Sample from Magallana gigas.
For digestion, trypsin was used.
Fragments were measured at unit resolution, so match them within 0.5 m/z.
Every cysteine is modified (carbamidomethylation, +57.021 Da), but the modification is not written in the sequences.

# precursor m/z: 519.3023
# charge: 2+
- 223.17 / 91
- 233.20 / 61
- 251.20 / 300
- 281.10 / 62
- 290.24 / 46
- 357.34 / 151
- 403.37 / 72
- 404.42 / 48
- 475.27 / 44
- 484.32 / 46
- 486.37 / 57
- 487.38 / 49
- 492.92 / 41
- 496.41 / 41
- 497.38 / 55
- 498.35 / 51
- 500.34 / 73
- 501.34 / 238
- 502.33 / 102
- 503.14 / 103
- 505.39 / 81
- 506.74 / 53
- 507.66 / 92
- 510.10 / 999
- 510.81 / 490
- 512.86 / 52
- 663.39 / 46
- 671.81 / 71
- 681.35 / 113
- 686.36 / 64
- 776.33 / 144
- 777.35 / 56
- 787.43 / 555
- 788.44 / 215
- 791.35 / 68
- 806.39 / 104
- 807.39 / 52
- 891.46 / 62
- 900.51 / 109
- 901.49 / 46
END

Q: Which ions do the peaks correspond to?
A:
  223.17 a2+
  233.20 b2-H2O+
  251.20 b2+
  357.34 y3+
  486.37 y4+
  510.10 p-H2O++
  663.39 b6-H2O+
  681.35 b6+
  686.36 y6+
  787.43 y7+
  788.44 y7+ iso1
  891.46 b8+
  900.51 y8+
  901.49 y8+ iso1

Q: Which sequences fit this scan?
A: HLTTVEPLK (confidence 99%)